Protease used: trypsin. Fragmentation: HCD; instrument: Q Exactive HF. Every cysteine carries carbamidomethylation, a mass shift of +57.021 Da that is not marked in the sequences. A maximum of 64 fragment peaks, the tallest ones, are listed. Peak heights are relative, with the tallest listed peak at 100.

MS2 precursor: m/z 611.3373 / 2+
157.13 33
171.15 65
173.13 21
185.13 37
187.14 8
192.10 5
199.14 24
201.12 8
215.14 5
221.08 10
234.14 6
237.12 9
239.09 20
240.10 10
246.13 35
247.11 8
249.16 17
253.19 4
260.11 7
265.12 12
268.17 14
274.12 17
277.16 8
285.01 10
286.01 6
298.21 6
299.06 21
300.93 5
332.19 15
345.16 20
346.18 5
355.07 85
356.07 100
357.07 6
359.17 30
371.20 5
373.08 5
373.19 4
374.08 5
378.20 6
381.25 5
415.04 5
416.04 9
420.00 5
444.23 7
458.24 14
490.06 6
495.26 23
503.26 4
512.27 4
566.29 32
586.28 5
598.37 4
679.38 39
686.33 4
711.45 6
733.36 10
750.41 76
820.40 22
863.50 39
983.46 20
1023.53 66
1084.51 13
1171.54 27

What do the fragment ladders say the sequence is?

The precursor sits at m/z 611.3373 with charge 2+, so the neutral mass is 1220.660 Da.

The y series goes from the C-terminus, and its starting value is water plus a proton (19.018):
y 332.19: +313.17 = an unassigned stretch
y 495.26: +163.07 = Y
y 566.29: +71.03 = A
y 679.38: +113.09 = L/I
y 750.41: +71.03 = A
y 863.50: +113.09 = L/I
y 1023.53: +160.03 = C(+57.02)
Mass difference, last y ion to MH+: 198.14 = maybe V + V

b series, N-terminal residue first, counted from a proton (1.007):
b2 199.14: +198.13 = maybe V + V
b3 359.17: +160.03 = C(+57.02)

Together the steps give [198.13]CLALAY[313.17], with each open stretch written as its mass. L is written for L/I.

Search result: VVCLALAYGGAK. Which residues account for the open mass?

- VV: calculated 198.137, observed 198.13
- GGAK: calculated 313.175, observed 313.17
The peptide's calculated mass is 1220.659 Da.

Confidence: almost certain, 99%
Fragment annotation: 171.15 a2 | 199.14 b2 | 201.12 y2-NH3 | 298.21 internal-LAL | 332.19 y4 | 345.16 internal-CLA | 359.17 b3 | 373.19 internal-VCL | 444.23 internal-VCLA | 495.26 y5 | 512.27 y10++ | 566.29 y6 | 679.38 y7 | 750.41 y8 | 863.50 y9 | 1023.53 y10